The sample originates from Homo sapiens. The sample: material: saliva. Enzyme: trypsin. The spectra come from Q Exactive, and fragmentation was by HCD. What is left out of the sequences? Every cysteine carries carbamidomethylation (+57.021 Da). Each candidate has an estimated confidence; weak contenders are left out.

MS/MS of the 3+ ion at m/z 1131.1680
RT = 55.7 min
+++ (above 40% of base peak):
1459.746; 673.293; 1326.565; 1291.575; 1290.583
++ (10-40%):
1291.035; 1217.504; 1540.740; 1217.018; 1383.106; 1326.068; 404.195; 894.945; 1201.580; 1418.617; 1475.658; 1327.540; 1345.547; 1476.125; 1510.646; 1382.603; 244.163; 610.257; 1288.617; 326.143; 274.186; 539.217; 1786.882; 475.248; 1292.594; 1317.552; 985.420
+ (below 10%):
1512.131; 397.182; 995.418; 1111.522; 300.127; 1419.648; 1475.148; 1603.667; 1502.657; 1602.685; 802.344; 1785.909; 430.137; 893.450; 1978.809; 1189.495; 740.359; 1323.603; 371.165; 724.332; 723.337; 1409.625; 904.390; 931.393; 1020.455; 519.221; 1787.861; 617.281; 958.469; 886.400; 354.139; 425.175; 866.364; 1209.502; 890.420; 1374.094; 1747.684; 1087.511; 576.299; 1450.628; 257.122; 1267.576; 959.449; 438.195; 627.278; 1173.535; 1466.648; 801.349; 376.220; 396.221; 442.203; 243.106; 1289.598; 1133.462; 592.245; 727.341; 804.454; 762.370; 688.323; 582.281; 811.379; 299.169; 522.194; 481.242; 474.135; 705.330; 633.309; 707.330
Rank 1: GGGQAANALAFGNSWQ(deam)EETRPGCGATEPGDCPK
Conf.: uncertain, 55%
Lower-ranked matches: GGGQAANALAFGN(deam)SWQEETRPGCGATEPGDCPK, outside chance, 15%; GGGQAANALAFGNSWQEETRPGCGATEPGDCPK isolated at M+1, outside chance, 15%
From protein: IgGFc-binding protein (FCGBP, Q9Y6R7)
Location: 1018-1050
Protein's organism: Homo sapiens
Annotated peaks (first sequence): internal GGQ at 243.106 | y2 at 244.163 | internal GQA at 257.122 | internal NAL at 299.169 | b4 at 300.127 | b5-NH3 at 354.139 | b5 at 371.165 | y3 at 404.195 | b6-NH3 at 425.175 | internal PGDC at 430.137 | b6 at 442.203 | y4 at 519.221 | b7-NH3 at 539.217 | b8-NH3 at 610.257 | b8 at 627.278 | y6 at 673.293 | b9-NH3 at 723.337 | b9 at 740.359 | y7 at 802.344 | y16++ at 866.364 | b11 at 958.469 | y18++ at 995.418 | b13-H2O at 1111.522 | y22++ at 1217.504 | y23++ at 1291.035 | y24-H2O++ at 1317.552 | y24++ at 1326.565 | y13-H2O at 1327.540 | y13 at 1345.547 | y25-H2O++ at 1374.094 | y25++ at 1383.106 | y26-H2O++ at 1409.625 | y26++ at 1418.617 | y27-H2O++ at 1466.648 | y27++ at 1475.658 | y28-NH3++ at 1502.657 | y15 at 1602.685